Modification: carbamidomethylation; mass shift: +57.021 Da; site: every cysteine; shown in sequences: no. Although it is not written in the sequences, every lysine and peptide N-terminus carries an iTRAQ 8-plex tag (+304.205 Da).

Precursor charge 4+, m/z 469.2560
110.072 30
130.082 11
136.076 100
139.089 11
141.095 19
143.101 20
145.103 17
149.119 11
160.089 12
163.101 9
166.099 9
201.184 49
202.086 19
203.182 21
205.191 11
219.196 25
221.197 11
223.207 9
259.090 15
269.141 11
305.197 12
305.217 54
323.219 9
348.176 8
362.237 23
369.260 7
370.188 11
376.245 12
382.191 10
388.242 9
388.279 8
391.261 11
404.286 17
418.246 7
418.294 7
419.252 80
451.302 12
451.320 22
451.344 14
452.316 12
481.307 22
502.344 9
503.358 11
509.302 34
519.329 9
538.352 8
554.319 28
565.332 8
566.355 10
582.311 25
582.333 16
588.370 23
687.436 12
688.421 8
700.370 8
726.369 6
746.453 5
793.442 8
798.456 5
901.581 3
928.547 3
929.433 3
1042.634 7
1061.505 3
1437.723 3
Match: NYYSNLQVHK
Reliability: 99%
Mods: only the fixed ones | Formula: C71[13C]14H132N22[15N]2O23 | Calculated monoisotopic mass: 1873.0308 Da | Share of listed intensity explained: 34% | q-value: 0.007 | Protein: peroxidase (Ahy_A04g020868, A0A445DIV1) | Protein positions: 258-267 | Protein's organism: Arachis hypogaea
Ion assignments:
- 110.072: imm. H
- 136.076: imm. Y
- 391.261: a1
- 419.252: b1
- 451.320: y1
- 554.319: a2
- 565.332: y7^2
- 582.311: b2
- 588.370: y2
- 687.436: y3
- 798.456: y4-NH3
- 929.433: b5-NH3
- 1042.634: y6

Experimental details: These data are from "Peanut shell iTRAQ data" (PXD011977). This sample is of Arachis hypogaea origin. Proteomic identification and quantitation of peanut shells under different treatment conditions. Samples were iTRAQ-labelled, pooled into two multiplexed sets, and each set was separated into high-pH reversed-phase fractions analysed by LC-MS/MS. Experimental condition: run type: fraction series; material: shell; extract: high-pH reversed-phase peptide fraction; itraq channels: mixed treatment conditions. The digestion used trypsin. Which instrument? TripleTOF 5600.